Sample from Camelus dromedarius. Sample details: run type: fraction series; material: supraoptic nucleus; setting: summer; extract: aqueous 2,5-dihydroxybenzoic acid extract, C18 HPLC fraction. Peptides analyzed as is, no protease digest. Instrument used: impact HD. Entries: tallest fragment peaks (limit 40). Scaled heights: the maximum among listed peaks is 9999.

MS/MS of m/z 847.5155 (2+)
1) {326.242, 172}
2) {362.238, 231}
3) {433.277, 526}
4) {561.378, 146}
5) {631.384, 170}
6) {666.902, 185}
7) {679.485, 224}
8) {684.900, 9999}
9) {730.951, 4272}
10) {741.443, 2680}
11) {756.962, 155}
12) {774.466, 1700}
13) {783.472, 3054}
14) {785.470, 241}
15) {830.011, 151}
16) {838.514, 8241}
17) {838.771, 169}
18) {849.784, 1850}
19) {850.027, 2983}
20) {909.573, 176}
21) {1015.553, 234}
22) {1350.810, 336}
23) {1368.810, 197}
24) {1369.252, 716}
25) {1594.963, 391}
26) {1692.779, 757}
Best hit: VLLPKKTESHKAKSK (near certain)
Modified residues: none
Precursor error: -5.1 ppm
Bond coverage: 9 of 14
Organism: Camelus dromedarius
Stretches of unproven order: P4-K6, T7-E8, S9-K11
Assigned peaks:
y12++	684.900
parent-H2O++	838.514
b13++	730.951
y13++	741.443
b14++	774.466
y4	433.277
y14	1594.963
y9	1015.553
y3	362.238
b6	679.485
b12++	666.902
b8	909.573
b3	326.242
b11++	631.384